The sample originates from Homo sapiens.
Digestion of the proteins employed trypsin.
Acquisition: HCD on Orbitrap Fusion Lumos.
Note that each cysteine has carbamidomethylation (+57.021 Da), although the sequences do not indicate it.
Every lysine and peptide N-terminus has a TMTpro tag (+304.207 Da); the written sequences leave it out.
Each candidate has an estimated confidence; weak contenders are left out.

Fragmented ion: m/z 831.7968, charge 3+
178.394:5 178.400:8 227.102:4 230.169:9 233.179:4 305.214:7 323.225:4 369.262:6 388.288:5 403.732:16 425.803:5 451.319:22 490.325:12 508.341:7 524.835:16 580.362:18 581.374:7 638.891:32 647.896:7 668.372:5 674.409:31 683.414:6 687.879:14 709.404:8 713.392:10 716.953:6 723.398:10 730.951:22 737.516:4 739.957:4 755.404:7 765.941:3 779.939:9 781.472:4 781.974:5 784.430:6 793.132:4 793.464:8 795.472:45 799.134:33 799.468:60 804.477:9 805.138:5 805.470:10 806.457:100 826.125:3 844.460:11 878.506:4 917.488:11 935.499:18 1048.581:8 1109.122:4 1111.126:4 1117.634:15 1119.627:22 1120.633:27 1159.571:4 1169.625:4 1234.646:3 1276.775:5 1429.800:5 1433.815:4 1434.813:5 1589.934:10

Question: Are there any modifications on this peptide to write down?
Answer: Yes. Modification list: phosphorylation on S4.

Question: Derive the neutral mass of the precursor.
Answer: 2492.369 Da = 3 × (m/z − 1.00728).

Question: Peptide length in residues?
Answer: 13 amino acid residues.

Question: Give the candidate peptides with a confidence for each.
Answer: KLES[+79.9663]LDALEPEEK (0.99)

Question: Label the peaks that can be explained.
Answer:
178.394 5 ?
178.400 8 ?
227.102 4 int EP
230.169 9 ?
233.179 4 ?
305.214 7 cleaved tag
323.225 4 ?
369.262 6 b1++
388.288 5 ?
403.732 16 y4++
425.803 5 b2++
451.319 22 y1
490.325 12 b3++
508.341 7 ?
524.835 16 b4-H3PO4++
580.362 18 y2
581.374 7 b5-H3PO4++
638.891 32 b6-H3PO4++
647.896 7 ?
668.372 5 ?
674.409 31 b7-H3PO4++
683.414 6 ?
687.879 14 b6++
709.404 8 y3
713.392 10 ?
716.953 6 ?
723.398 10 b7++
730.951 22 b8-H3PO4++
737.516 4 b1
739.957 4 ?
755.404 7 ?
765.941 3 ?
779.939 9 b8++
781.472 4 ?
781.974 5 ?
784.430 6 ?
793.132 4 ?
793.464 8 ?
795.472 45 b9-H3PO4++
799.134 33 precursor-H3PO4+++
799.468 60 precursor-H3PO4+++ M+1
804.477 9 ?
805.138 5 ?
805.470 10 ?
806.457 100 y4
826.125 3 precursor-NH3+++
844.460 11 b9++
878.506 4 ?
917.488 11 y5-H2O
935.499 18 y5
1048.581 8 y6
1109.122 4 ?
1111.126 4 ?
1117.634 15 ?
1119.627 22 y7
1120.633 27 y7 M+1
1159.571 4 ?
1169.625 4 ?
1234.646 3 y8
1276.775 5 b6-H3PO4
1429.800 5 ?
1433.815 4 ?
1434.813 5 ?
1589.934 10 b9-H3PO4

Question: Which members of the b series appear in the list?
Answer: b1, b2, b3, b6, b7, b8 and b9.

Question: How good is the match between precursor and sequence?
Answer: We calculate m/z 831.7938, so the error is +3.6 ppm.

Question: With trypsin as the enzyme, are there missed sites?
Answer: After K1; 1 in total.